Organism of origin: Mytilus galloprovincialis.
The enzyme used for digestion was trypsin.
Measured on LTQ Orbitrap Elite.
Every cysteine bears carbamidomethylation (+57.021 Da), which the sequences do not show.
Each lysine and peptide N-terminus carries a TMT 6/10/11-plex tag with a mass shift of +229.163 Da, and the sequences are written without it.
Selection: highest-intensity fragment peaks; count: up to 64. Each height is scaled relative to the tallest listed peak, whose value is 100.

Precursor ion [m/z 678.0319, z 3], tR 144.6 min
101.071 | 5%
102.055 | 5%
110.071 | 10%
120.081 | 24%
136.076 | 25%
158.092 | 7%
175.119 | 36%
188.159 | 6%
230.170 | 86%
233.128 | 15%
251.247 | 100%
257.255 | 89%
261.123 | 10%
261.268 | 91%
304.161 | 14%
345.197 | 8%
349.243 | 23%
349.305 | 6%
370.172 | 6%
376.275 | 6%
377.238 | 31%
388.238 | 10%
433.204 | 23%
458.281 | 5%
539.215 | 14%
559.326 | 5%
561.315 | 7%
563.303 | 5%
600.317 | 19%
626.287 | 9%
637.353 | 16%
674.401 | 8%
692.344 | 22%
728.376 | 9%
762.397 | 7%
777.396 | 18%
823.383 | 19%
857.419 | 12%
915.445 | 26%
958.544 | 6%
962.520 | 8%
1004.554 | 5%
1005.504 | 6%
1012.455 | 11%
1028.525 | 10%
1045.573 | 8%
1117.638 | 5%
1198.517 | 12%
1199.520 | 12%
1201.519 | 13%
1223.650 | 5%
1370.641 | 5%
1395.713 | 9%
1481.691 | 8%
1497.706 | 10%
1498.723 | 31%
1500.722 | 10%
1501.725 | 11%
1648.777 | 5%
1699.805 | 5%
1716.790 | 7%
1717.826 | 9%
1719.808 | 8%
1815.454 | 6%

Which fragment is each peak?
[(175.119, "y1 +R"), (304.161, "y2 +E"), (433.204, "y3 +E"), (1004.554, "y6 +VKD"), (1117.638, "y7 +L"), (559.326, "y7 2+"), (377.238, "b1 +F"), (637.353, "b3 +PY"), (915.445, "b5 +YD"), (1028.525, "b6 +L"), (158.092, "y1-NH3"), (349.243, "a1"), (539.215, "internal PYYD"), (102.055, "imm(E)"), (120.081, "imm(F)"), (136.076, "imm(Y)"), (230.170, "tag ion")]

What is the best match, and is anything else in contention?
  FPYYDLVKDEER, 0.99